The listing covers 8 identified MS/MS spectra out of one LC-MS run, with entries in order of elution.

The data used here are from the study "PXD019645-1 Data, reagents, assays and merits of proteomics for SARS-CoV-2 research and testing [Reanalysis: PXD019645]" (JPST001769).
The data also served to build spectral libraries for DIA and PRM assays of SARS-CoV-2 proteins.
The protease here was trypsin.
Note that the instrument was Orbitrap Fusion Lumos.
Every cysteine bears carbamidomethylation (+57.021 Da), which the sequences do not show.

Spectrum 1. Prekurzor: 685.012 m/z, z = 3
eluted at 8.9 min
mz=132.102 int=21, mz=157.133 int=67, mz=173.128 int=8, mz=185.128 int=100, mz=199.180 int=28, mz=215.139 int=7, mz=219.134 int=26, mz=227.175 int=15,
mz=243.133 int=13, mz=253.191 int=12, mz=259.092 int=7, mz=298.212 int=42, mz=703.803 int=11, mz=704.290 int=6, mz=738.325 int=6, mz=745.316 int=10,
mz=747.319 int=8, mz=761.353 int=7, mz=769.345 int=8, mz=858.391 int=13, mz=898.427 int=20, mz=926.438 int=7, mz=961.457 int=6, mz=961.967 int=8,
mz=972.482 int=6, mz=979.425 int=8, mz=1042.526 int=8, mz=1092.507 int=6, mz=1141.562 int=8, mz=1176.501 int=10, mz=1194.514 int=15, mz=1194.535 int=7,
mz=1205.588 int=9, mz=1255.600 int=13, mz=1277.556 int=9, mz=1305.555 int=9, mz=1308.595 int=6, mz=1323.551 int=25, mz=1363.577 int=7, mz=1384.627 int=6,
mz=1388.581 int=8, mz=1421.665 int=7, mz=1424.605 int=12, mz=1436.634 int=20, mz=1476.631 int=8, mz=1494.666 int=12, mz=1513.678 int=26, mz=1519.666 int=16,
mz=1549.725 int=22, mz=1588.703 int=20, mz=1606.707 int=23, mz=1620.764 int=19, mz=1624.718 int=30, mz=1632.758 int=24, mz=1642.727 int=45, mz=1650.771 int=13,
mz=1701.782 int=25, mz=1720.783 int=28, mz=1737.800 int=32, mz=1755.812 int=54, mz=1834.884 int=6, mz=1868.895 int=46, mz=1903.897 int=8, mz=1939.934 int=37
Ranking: {"IALLEEENSRPHTNETSL": 0.99}
Chemical formula: C86H141N25O33
Calculated monoisotopic mass: 2052.0124 Da
Intensity explained: 59%
Cleavages seen: 10 of 17
Residues whose order the peaks leave open: S9-R10, P11-T16
Assignments:
132.10 → y1
219.13 → y2
898.43 → y8
1141.56 → y10
1255.60 → y11
1513.68 → y13
1642.73 → y14
1755.81 → y15
1868.90 → y16
1939.93 → y17
185.13 → b2
298.21 → b3
1834.88 → b16
961.46 → b17²⁺
1624.72 → y14-H2O
1737.80 → y15-H2O
926.44 → y16-NH3²⁺
1903.90 → b17-H2O
157.13 → a2
199.18 → int. LL-CO
215.14 → int. LE-CO
227.18 → int. LL
243.13 → int. LE
259.09 → int. EE
961.97 → b17²⁺ 13C

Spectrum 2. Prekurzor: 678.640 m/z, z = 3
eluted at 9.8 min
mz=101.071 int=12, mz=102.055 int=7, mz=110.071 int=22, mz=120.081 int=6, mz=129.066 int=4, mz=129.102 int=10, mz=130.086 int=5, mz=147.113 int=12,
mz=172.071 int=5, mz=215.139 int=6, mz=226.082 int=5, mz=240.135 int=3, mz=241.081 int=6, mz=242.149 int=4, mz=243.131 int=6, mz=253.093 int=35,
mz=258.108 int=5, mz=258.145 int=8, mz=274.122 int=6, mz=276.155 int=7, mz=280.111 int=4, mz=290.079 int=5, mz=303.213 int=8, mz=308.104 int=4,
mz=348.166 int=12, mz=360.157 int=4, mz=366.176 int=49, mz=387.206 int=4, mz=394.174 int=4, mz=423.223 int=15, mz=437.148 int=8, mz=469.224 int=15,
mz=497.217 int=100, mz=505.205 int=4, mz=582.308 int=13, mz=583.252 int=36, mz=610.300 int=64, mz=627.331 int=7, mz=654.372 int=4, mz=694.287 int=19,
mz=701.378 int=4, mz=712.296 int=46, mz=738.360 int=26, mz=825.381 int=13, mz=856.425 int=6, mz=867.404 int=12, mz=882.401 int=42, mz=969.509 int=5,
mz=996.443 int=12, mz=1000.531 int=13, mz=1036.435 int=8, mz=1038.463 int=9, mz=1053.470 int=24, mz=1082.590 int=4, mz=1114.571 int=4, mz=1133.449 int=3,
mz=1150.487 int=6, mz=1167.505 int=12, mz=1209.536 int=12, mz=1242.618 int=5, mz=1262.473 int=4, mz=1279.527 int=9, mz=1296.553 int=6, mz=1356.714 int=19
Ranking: {"HDIMIQENGNGLECFEK": 0.99}
Chemical formula: C85H132N24O30S2
Calculated monoisotopic mass: 2032.8983 Da
Intensity explained: 86%
Cleavages seen: 15 of 16
Residues whose order the peaks leave open: H1-D2
Assignments:
147.11 → y1
276.16 → y2
423.22 → y3
583.25 → y4
712.30 → y5
825.38 → y6
882.40 → y7
996.44 → y8
1053.47 → y9
1167.51 → y10
1296.55 → y11
253.09 → b2
366.18 → b3
497.22 → b4
610.30 → b5
738.36 → b6
867.40 → b7
1038.46 → b9
1209.54 → b11
129.10 → y1-H2O
130.09 → y1-NH3
258.15 → y2-H2O
694.29 → y5-H2O
1036.44 → y9-NH3
1150.49 → y10-NH3
1279.53 → y11-NH3
348.17 → b3-H2O
469.22 → a4
582.31 → a5
172.07 → int. NG
215.14 → int. LE-CO
242.15 → int. IQ
243.13 → int. LE
258.11 → int. QE
280.11 → int. CF-CO
290.08 → int. EC
308.10 → int. CF
360.16 → int. DIM
437.15 → int. ECF
101.07 → imm Q
102.06 → imm E
110.07 → imm H
120.08 → imm F

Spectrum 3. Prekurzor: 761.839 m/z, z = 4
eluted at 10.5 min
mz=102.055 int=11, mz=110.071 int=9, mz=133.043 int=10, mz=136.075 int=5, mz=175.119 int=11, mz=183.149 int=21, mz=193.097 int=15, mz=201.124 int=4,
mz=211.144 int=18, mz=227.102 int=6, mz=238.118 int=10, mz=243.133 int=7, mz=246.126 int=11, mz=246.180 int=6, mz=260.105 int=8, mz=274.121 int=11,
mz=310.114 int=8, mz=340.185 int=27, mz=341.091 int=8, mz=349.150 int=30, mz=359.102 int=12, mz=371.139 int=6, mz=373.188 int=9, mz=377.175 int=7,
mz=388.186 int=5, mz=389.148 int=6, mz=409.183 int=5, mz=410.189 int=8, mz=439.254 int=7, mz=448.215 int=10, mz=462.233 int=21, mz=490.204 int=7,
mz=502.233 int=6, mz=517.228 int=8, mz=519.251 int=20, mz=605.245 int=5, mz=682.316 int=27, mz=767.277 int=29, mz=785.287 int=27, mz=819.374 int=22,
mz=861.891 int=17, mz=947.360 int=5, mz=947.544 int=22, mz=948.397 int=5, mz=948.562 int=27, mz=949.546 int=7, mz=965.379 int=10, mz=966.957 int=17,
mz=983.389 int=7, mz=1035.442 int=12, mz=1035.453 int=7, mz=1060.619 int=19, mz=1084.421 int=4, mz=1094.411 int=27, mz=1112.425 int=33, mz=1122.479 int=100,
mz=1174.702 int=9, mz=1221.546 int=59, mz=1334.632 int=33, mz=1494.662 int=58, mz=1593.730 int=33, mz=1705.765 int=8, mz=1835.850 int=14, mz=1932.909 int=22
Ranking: {"ESCVGHDPTEPLEVCLVSSEHYAASDR": 0.99}
Chemical formula: C126H194N36O48S2
Calculated monoisotopic mass: 3043.3288 Da
Intensity explained: 78%
Cleavages seen: 17 of 26
Residues whose order the peaks leave open: E1-D7, P8-T9, S19-E20, S25-D26
Assignments:
175.12 → y1
377.18 → y3
448.22 → y4
519.25 → y5
682.32 → y6
819.37 → y7
410.19 → y7²⁺
1035.45 → y9
1122.48 → y10
1221.55 → y11
1334.63 → y12
1494.66 → y13
1593.73 → y14
861.89 → y15²⁺
1835.85 → y16
1932.91 → y17
966.96 → y17²⁺
785.29 → b7
983.39 → b9
1112.43 → b10
605.25 → b11²⁺
359.10 → b3-H2O
767.28 → b7-H2O
965.38 → b9-H2O
1094.41 → b10-H2O
102.06 → a1
183.15 → int. PL-CO
211.14 → int. PL
227.10 → int. EP
243.13 → int. LE
246.13 → int. CL-CO
260.11 → int. CV
274.12 → int. CL
310.11 → int. GHD
340.19 → int. EPL
371.14 → int. EVC-H2O
373.19 → int. VCL
389.15 → int. EVC
409.18 → int. VGHD
439.25 → int. PLEV
502.23 → int. LEVC
110.07 → imm H
133.04 → imm C(cam)
136.08 → imm Y

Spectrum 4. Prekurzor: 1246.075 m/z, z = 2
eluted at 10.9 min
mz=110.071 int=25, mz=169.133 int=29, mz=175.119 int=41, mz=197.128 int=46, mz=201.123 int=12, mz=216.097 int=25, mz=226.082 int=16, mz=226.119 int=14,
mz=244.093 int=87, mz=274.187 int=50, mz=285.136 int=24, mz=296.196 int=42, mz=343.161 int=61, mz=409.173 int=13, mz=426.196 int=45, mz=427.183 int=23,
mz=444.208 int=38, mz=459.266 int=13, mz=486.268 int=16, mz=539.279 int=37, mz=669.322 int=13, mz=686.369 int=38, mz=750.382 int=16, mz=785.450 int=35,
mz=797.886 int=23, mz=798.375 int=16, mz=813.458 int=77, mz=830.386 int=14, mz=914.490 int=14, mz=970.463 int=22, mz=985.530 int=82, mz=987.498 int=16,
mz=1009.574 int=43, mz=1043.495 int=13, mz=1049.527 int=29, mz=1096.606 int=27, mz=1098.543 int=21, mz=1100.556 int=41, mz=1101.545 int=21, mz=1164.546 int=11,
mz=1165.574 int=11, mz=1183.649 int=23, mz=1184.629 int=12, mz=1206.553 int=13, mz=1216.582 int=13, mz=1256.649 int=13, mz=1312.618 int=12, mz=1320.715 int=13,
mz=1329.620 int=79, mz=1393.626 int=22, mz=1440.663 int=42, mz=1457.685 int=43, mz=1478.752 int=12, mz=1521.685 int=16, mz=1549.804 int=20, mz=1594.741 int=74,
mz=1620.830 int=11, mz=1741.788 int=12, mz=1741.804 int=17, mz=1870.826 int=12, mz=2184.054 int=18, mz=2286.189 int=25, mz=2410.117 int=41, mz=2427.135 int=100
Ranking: {"NEVTLEFHQNDDAEVSLM[Oxidation]EVR": 0.99}
Chemical formula: C104H163N29O40S
Calculated monoisotopic mass: 2490.1333 Da
Intensity explained: 52%
Cleavages seen: 10 of 20
Residues whose order the peaks leave open: N1-E2, L5-H8, N10-D11, A13-V15, S16-E19
Assignments:
175.12 → y1
274.19 → y2
750.38 → y6
1049.53 → y9
1164.55 → y10
1393.63 → y12
1521.69 → y13
244.09 → b2
343.16 → b3
444.21 → b4
970.46 → b8
486.27 → y4-CH4SO
785.45 → y7-CH4SO
914.49 → y8-CH4SO
985.53 → y9-CH4SO
1100.56 → y10-CH4SO
1329.62 → y12-CH4SO
1457.69 → y13-CH4SO
1594.74 → y14-CH4SO
1741.80 → y15-CH4SO
2184.05 → y19-CH4SO
226.08 → b2-H2O
426.20 → b4-H2O
427.18 → b4-NH3
539.28 → b5-H2O
216.10 → a2
110.07 → imm H

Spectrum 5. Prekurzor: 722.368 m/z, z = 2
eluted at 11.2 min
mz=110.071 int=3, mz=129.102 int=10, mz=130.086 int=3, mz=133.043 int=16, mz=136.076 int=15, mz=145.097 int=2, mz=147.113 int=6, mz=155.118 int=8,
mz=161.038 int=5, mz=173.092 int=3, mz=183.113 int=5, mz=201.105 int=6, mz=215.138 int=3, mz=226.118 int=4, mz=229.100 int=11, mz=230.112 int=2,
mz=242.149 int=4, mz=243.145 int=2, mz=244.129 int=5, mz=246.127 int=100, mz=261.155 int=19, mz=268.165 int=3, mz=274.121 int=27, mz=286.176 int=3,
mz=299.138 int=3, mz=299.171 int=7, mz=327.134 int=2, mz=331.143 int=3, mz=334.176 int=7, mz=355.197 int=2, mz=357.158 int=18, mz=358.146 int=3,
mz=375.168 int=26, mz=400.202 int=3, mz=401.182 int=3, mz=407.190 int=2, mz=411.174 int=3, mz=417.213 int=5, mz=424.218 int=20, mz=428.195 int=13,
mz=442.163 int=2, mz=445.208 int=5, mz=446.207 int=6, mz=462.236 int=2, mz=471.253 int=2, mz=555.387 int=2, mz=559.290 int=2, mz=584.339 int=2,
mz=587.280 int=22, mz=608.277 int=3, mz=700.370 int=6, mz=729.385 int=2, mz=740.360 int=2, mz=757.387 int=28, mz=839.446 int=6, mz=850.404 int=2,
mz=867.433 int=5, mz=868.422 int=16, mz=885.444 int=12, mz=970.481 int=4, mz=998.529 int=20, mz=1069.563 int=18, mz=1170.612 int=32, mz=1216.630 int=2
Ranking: {"CLTALQGLYYNK": 0.99}
Chemical formula: C65H102N16O19S
Calculated monoisotopic mass: 1442.7228 Da
Intensity explained: 83%
Cleavages seen: 10 of 11
Residues whose order the peaks leave open: C1-L2
Assignments:
147.11 → y1
261.16 → y2
424.22 → y3
587.28 → y4
700.37 → y5
757.39 → y6
885.44 → y7
998.53 → y8
1069.56 → y9
1170.61 → y10
274.12 → b2
375.17 → b3
446.21 → b4
559.29 → b5
129.10 → y1-H2O
130.09 → y1-NH3
243.15 → y2-H2O
244.13 → y2-NH3
407.19 → y3-NH3
740.36 → y6-NH3
868.42 → y7-NH3
357.16 → b3-H2O
428.20 → b4-H2O
839.45 → b8-H2O
133.04 → a1
246.13 → a2
145.10 → int. TA-CO
173.09 → int. TA
215.14 → int. LT
242.15 → int. LQ
268.17 → int. LTA-H2O
286.18 → int. LTA
299.14 → int. YY-CO
299.17 → int. LQG
327.13 → int. YY
334.18 → int. GLY
462.24 → int. QGLY
136.08 → imm Y

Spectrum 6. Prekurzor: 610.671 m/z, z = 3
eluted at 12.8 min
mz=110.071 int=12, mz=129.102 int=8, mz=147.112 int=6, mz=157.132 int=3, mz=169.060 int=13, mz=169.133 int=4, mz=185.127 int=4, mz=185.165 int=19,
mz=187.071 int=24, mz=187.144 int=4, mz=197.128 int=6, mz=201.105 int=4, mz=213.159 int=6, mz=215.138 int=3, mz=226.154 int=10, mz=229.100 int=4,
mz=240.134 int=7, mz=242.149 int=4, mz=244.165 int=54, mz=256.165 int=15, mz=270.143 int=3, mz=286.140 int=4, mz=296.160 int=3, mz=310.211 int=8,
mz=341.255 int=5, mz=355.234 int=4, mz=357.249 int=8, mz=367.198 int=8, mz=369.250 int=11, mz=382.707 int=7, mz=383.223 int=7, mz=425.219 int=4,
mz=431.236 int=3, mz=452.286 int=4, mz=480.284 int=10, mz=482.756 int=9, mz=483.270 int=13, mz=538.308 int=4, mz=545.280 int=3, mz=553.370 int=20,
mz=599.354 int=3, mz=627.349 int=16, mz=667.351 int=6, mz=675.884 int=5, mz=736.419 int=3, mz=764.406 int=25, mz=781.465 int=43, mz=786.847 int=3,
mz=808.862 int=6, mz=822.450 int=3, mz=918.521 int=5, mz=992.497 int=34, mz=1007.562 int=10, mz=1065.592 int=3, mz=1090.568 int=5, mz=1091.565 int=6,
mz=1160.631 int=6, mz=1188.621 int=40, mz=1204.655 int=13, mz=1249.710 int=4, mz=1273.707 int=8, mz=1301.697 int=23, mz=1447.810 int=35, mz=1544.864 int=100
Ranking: {"EGVPPTALFHPMPVLPK": 0.99}
Chemical formula: C87H136N20O21S
Calculated monoisotopic mass: 1828.9910 Da
Intensity explained: 62%
Cleavages seen: 12 of 16
Residues whose order the peaks leave open: E1-G2, A7-L8, P11-M12, P13-V14
Assignments:
147.11 → y1
244.17 → y2
357.25 → y3
553.37 → y5
781.47 → y7
918.52 → y8
1065.59 → y9
1249.71 → y11
675.88 → y12²⁺
1447.81 → y13
1544.86 → y14
187.07 → b2
286.14 → b3
129.10 → y1-H2O
226.15 → y2-H2O
169.06 → b2-H2O
157.13 → int. AL-CO
169.13 → int. VP-CO
185.13 → int. AL
185.17 → int. VL-CO
197.13 → int. VP
201.11 → int. PM-CO
213.16 → int. VL
229.10 → int. PM
270.14 → int. PTA
296.16 → int. PPT
310.21 → int. PVL
367.20 → int. PPTA
425.22 → int. PMPV
480.28 → int. PPTAL
538.31 → int. PMPVL
627.35 → int. PPTALF
667.35 → int. PTALFH
110.07 → imm H

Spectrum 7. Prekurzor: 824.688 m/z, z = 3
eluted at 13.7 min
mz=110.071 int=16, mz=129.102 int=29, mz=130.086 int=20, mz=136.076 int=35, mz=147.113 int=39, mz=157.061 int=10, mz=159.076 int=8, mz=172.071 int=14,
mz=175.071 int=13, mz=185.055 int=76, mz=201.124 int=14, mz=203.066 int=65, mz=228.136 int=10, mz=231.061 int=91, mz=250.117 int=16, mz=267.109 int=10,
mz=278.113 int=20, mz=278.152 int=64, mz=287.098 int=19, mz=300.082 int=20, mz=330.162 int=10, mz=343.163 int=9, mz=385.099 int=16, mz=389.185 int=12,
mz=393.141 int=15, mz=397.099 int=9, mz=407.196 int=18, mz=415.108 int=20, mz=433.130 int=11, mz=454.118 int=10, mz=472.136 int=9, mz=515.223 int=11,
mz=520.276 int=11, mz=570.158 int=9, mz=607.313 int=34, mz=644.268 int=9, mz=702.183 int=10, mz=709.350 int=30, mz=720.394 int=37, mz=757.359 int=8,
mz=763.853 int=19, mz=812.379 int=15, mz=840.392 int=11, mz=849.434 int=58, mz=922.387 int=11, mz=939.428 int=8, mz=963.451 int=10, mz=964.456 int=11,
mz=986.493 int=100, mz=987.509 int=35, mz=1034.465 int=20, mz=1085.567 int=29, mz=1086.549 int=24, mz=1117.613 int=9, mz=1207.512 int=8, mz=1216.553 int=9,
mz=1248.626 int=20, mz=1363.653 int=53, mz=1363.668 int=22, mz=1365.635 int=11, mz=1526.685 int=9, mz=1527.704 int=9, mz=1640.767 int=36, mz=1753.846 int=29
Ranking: {"DDSDNGDINYDYVHELSLEMK": 0.99}
Chemical formula: C104H154N26O42S
Calculated monoisotopic mass: 2471.0435 Da
Intensity explained: 71%
Cleavages seen: 16 of 20
Residues whose order the peaks leave open: S3-N5, G6-D7
Assignments:
147.11 → y1
278.15 → y2
407.20 → y3
520.28 → y4
607.31 → y5
720.39 → y6
849.43 → y7
986.49 → y8
1085.57 → y9
1248.63 → y10
1363.65 → y11
763.85 → y12²⁺
1640.77 → y13
1753.85 → y14
963.45 → y16²⁺
231.06 → b2
129.10 → y1-H2O
130.09 → y1-NH3
389.19 → y3-H2O
812.38 → y13-NH3²⁺
300.08 → b3-H2O
415.11 → b4-H2O
702.18 → b7-NH3
203.07 → a2
172.07 → int. NG
201.12 → int. LS
228.14 → int. IN
250.12 → int. NY-CO
267.11 → int. HE
278.11 → int. NY
287.10 → int. DNG
343.16 → int. DIN
393.14 → int. NYD
515.22 → int. DYVH
110.07 → imm H
136.08 → imm Y

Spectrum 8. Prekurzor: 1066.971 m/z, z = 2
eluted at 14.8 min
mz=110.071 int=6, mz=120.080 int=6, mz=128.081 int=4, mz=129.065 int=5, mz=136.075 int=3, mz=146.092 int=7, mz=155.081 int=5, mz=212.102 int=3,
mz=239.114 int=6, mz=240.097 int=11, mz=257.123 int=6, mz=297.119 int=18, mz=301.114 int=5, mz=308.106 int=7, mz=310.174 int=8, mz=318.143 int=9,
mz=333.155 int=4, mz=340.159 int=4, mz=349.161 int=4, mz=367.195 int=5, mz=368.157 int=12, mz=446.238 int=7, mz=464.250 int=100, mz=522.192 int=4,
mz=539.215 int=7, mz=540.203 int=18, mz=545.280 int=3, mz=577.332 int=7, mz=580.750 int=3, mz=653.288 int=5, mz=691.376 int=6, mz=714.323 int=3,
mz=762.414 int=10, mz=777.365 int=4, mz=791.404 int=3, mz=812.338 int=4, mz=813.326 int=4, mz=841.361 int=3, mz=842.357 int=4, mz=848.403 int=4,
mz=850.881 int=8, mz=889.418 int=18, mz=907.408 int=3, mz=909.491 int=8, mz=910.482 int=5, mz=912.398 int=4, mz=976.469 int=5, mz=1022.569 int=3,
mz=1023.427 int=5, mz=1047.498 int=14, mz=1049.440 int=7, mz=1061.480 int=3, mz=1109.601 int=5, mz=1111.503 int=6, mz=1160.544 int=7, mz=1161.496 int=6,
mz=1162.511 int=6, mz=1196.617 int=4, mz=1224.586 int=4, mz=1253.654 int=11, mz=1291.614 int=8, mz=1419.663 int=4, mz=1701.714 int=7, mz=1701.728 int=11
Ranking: {"FCIDNGAMIAQAGWEM[Oxidation]FR": 0.90}
Chemical formula: C93H137N25O27S3
Calculated monoisotopic mass: 2131.9278 Da
Intensity explained: 12%
Cleavages seen: 5 of 17
Residues whose order the peaks leave open: F1-C2, I3-M8, A10-Q11, G13-R18
Assignments:
841.36 → y6
912.40 → y7
1111.50 → y9
1224.59 → y10
308.11 → b2
777.37 → y6-CH4SO
848.40 → y7-CH4SO
976.47 → y8-CH4SO
1023.43 → y8-NH3
1047.50 → y9-CH4SO
120.08 → imm F